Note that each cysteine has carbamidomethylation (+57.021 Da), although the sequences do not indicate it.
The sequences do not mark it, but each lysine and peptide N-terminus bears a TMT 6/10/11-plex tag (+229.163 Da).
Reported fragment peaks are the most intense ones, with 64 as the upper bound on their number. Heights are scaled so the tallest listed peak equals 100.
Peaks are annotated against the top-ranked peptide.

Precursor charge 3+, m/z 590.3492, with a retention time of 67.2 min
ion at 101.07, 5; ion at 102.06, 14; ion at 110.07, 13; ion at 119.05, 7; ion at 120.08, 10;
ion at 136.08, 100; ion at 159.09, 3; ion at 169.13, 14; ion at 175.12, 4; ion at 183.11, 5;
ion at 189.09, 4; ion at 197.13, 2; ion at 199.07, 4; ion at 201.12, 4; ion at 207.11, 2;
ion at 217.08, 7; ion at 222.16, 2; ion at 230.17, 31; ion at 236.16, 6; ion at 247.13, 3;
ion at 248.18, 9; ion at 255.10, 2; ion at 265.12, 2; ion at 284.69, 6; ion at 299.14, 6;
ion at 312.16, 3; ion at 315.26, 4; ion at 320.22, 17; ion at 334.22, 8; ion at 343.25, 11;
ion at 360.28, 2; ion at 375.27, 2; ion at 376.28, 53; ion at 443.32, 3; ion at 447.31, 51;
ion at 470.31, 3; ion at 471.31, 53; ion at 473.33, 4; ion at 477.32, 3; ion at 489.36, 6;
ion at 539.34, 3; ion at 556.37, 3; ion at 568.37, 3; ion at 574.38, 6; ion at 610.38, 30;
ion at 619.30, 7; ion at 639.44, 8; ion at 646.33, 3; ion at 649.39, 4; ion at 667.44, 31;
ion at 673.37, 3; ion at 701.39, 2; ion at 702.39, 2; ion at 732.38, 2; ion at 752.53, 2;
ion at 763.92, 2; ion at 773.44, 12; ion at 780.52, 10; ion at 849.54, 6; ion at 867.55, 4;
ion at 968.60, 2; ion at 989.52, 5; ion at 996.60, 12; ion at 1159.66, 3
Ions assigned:
ion	m/z
y1 +K	376.28
y2 +A	447.31
y3 +Y	610.38
y4 +Y	773.44
y6 +SE	989.52
b1 +L	343.25
b2 +Q	471.31
b3 +P	568.37
b4 +V	667.44
b5 +I	780.52
b6 +S	867.55
b7 +E	996.60
b8 +Y	1159.66
b6-H2O	849.54
a1	315.26
a2	443.32
a4	639.44
a5	752.53
a7	968.60
int(PV-CO)	169.13
int(IS-H2O)	183.11
int(SE-CO)	189.09
int(PV)	197.13
int(SE-H2O)	199.07
int(IS)	201.12
int(SE)	217.08
immonium Q	101.07
immonium E	102.06
immonium Y	136.08
intact tag	230.17
Best hit: LQPVISEYYAK
Confidence in the match: confident
Modified residues: only the fixed ones
Chemical formula: C78[13C]8H135N15[15N]2O22
Precursor mass error: +4.6 ppm
Matched intensity: 76%
Bond coverage: 10 of 10
Order not fixed by the main ion series: none

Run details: Sampled organism(s): Oreochromis niloticus niloticus. The sample: fraction: 5. The protease used was trypsin. MS2 spectra: HCD, acquired on Q Exactive.